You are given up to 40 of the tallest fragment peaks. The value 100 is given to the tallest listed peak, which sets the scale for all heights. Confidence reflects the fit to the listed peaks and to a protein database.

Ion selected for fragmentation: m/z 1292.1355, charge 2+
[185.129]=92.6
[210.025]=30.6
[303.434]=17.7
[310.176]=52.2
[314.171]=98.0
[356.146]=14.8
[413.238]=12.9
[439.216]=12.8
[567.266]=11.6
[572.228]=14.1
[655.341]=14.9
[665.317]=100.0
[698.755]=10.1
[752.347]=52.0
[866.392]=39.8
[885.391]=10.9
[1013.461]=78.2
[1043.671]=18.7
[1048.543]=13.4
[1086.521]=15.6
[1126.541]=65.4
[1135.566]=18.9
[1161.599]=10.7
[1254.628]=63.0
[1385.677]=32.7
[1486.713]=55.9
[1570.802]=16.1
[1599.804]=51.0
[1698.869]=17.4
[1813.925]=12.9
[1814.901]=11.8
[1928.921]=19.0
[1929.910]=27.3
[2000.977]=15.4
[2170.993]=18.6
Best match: ALEVGNADDVLTMKIFNSPEEYK
Confidence: 0.99
Molecular formula: C114H179N27O39S
Calculated monoisotopic mass: 2582.2574 Da
Precursor error: -0.4 ppm
Intensity explained: 86%
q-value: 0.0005
Observed mass: 2582.256 Da
Fragment matches: 665.317 (y(5)), 314.171 (b(3)), 185.129 (b(2)), 1013.461 (y(8)), 1126.541 (y(9)), 1254.628 (y(10)), 1486.713 (y(12)), 310.176 (y(2)), 752.347 (y(6)), 1599.804 (y(13)), 866.392 (y(7)), 1385.677 (y(11)), 1929.910 (y(16) iso1), 1928.921 (y(16)), 1135.566 (y(20) 2+), 2170.993 (y(19)), 1698.869 (y(14)), 1570.802 (b(15)), 655.341 (b(7)), 356.146 (internal PEE), 1813.925 (y(15)), 413.238 (b(4)), 439.216 (y(3)), 1814.901 (b(17)-NH3), 885.391 (b(9))

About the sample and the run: Proteolysis: trypsin. Precursors were fragmented using HCD; instrument: Q Exactive HF.